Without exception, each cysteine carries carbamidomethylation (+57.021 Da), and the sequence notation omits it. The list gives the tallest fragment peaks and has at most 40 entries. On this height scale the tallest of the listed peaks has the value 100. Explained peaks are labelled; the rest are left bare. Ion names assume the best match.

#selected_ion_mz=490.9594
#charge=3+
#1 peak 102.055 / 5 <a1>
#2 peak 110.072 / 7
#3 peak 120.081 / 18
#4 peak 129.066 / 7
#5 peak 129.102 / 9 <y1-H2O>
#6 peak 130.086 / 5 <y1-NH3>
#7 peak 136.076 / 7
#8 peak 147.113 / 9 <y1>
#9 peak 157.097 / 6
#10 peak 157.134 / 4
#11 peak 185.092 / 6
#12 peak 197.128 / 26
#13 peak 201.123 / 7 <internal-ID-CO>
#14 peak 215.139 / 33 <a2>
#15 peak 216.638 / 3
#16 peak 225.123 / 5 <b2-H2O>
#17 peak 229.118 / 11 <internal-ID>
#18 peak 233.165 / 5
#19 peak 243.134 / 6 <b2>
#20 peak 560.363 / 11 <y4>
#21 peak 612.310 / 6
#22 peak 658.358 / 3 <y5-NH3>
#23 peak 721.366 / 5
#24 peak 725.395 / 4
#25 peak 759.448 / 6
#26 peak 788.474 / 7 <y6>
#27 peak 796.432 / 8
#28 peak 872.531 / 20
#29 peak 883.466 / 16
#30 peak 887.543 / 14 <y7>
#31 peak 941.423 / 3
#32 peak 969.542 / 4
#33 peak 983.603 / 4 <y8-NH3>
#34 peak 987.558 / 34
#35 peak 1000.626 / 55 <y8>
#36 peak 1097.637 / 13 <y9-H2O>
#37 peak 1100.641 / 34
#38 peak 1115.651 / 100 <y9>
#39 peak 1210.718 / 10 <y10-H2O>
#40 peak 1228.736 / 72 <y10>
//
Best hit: EIIDLVLDRTRK
P(correct): 0.99
Could also be: none close
Theoretical neutral mass: 1469.8566 Da | Precursor mass error: -0.1 ppm | Backbone bonds with an ion: 7 of 11 | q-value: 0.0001 | Neutral mass: 1469.856 Da | Order not shown by the fragments: E1-I2, L7-D8, R9-R11

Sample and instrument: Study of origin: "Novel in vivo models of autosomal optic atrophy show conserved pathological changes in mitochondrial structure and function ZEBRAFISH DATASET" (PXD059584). Sample from Danio rerio. The study tests how loss of Opa1, the gene behind autosomal optic atrophy, affects mitochondrial proteins in vivo, using zebrafish opa1 crispant larvae. Heads of opa1 crispant and buffer-injected control larvae at about 123 hours post fertilisation were compared by label-free proteomics. Sample conditions: material: larval heads. Digestion of the proteins employed trypsin. Acquisition instrument: Q Exactive. Processing: isotope clusters collapsed and converted to charge 1; other peaks left as measured.